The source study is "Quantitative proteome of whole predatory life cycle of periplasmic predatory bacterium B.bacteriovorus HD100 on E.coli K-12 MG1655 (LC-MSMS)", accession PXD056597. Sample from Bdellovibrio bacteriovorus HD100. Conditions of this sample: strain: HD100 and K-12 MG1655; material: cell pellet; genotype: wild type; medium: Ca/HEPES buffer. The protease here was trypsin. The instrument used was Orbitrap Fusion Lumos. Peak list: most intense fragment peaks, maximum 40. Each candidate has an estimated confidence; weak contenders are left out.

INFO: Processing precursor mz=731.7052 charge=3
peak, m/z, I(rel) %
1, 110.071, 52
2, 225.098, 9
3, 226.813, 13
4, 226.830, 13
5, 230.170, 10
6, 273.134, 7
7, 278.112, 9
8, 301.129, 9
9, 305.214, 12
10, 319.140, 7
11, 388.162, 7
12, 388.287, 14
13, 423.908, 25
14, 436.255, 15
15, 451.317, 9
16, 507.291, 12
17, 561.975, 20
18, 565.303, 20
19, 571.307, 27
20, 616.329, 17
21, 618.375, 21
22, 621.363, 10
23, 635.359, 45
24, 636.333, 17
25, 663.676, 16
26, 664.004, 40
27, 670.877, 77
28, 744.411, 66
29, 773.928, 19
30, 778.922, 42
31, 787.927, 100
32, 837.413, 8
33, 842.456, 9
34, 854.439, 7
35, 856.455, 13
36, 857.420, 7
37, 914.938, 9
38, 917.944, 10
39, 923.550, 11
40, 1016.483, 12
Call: [TMTpro]-MAESNK[TMTpro]AFSHYNW
Conf.: almost certain
PTMs: a TMTpro tag on the N-terminus and a TMTpro tag on K6
Calculated monoisotopic mass: 2192.0970 Da
Cleavages seen: 10 of 12
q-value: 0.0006
Protein match: Small ribosomal subunit protein uS7 (rpsG, Q6MJ12)
Protein positions: 145-157
Taxon: Bdellovibrio bacteriovorus
Observed mass: 2192.094 Da
Residues whose order the peaks leave open: S4-N5, N12-W13
Marked peaks:
- b9++, 787.93
- b7++, 670.88
- b8++, 744.41
- immonium H, 110.07
- b6++, 635.36
- b9-H2O++, 778.92
- b3+, 636.33
- b1+, 436.26
- b10++, 856.46
- b2+, 507.29
- whole tag, 305.21
- int(SH), 225.10
- y2-H2O+, 301.13
- int(YN), 278.11
- b5+, 837.41
- int(SHY), 388.16
- y2+, 319.14